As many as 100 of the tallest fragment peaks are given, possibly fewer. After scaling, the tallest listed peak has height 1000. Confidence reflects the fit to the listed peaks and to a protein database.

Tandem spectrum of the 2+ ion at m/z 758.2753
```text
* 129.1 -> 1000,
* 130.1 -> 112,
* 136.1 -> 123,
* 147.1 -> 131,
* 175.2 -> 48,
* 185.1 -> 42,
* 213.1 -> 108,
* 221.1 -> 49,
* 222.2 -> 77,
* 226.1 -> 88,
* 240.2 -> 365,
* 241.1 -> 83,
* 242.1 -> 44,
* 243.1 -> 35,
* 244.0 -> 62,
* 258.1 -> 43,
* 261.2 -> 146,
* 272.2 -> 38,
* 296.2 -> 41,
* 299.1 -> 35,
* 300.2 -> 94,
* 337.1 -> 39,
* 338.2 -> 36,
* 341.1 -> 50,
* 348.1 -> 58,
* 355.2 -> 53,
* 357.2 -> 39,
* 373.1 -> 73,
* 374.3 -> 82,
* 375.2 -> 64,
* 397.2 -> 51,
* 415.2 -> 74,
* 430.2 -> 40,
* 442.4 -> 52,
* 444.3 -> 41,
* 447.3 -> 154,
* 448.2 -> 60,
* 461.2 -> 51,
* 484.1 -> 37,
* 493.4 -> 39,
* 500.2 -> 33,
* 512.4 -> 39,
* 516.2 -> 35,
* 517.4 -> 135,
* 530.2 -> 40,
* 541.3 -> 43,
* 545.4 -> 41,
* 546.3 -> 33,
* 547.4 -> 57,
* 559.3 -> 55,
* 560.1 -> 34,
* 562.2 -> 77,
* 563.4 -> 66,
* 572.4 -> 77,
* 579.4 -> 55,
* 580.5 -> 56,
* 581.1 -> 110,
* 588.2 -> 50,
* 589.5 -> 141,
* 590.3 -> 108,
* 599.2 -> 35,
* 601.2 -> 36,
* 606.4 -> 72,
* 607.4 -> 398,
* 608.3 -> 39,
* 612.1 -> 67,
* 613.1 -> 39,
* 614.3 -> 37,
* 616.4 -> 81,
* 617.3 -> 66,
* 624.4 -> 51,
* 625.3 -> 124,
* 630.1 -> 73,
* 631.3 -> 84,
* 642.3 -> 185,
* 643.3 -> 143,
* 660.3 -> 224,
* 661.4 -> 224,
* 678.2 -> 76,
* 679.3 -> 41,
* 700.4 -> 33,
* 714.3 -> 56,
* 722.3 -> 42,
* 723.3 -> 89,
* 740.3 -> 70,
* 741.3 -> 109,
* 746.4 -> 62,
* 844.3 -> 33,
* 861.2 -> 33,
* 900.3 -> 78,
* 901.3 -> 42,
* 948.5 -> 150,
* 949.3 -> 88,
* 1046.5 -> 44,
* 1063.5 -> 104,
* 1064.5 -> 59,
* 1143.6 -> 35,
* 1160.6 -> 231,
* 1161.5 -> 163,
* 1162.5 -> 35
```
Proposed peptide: EKPDSDDS[Phospho]DGENK
Conf.: 0.90
Next best: EKPDS[Phospho]DDSDGENK (prob. 0.10)
Modifications: phosphorylation on S8 | Precursor mass error: -3.3 ppm | Backbone bonds with an ion: 8 of 12 | Source protein: Protein IWS1 homolog (Iws1, Q8C1D8)
What each peak is, assuming the first: y1+ = 147.1 | y2+ = 261.2 | y4+ = 447.3 | y5+ = 562.2 | y7+ = 844.3 | y9+ = 1046.5 | b2+ = 258.1 | b3+ = 355.2 | y1-H2O+ = 129.1 | y4-NH3+ = 430.2 | y5-NH3+ = 545.4 | y6-H3PO4+ = 631.3 | y7-H3PO4+ = 746.4 | y8-H3PO4+ = 861.2 | y9-H3PO4+ = 948.5 | y10-H3PO4+ = 1063.5 | y11-H3PO4+ = 1160.6 | b2-H2O+ = 240.2 | y10++ or y11-H3PO4++ = 581.1 | y4+ isotope = 448.2 | y9-H3PO4+ isotope = 949.3 | y10-H3PO4+ isotope = 1064.5

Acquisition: The sample originates from Mus musculus. Which instrument? Orbitrap Fusion Lumos. The fragment scans are low resolution (about ±0.5 m/z).